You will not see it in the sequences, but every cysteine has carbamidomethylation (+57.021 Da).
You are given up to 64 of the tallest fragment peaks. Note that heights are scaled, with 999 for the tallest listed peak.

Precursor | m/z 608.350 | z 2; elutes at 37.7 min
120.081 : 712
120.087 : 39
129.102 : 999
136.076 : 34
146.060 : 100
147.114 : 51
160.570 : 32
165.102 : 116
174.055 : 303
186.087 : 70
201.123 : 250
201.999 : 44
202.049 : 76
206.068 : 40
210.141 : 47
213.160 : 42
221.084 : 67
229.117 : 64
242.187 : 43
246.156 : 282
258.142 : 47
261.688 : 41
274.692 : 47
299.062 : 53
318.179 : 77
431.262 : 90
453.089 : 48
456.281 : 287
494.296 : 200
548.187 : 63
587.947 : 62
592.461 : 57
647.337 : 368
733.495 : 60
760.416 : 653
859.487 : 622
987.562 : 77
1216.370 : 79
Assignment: LN[Deamidated]KVISELNGK
How sure: 99%
Modifications: deamidation on N2 | Molecular formula: C53H94N14O18 | Bond coverage: 7 of 10 | Protein match: Large ribosomal subunit protein P2 (RPLP2, P05387) | Neutral mass: 1214.685 Da
Assigned peaks: y1-H2O 129.102, y1 147.114, a2 201.123, internal-VI 213.160, b2 229.117, y3 318.179, y4 431.262, b4 456.281, y9(2+) 494.296, y6 647.337, y7 760.416, y8 859.487

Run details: Species: Homo sapiens. Proteins were subjected to digestion with trypsin. Fragmentation was done with HCD.